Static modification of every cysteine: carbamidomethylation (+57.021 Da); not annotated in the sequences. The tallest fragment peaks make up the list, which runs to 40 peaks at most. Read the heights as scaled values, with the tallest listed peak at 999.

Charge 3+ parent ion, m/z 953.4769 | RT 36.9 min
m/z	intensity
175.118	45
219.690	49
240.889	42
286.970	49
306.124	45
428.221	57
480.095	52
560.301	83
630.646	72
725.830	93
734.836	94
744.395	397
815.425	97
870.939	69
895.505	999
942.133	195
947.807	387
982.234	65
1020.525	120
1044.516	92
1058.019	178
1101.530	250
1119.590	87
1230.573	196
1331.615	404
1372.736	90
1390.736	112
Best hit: SKRPSAYMVVLGTHTEGGNEPSKQER
Assignment confidence: good, 90%
Modified residues: none
Calculated monoisotopic mass: 2857.4141 Da
Error: -1.8 ppm
Intensity explained: 62%
Protein match: Plasminogen (LOC106571394, A0A1S3MAB2)
Location: 622-647
Precursor neutral mass: 2857.409 Da
Peak assignments:
  175.118 y1
  744.395 y6
  1044.516 y9
  1101.530 y10
  1230.573 y11
  1331.615 y12
  734.836 y13²⁺
  1020.525 b9
  1119.590 b10
  560.301 b10²⁺
  1390.736 b13
  1058.019 b20²⁺
  428.221 y7-H2O²⁺
  725.830 y13-H2O²⁺
  1372.736 b13-H2O
  870.939 b16-NH3²⁺
  947.807 precursor-NH3³⁺

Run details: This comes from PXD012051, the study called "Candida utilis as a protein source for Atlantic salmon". This one is from Salmo salar. The sample: material: blood plasma. Protein digestion was performed with trypsin. The mass spectrometer used for acquisition was Q Exactive.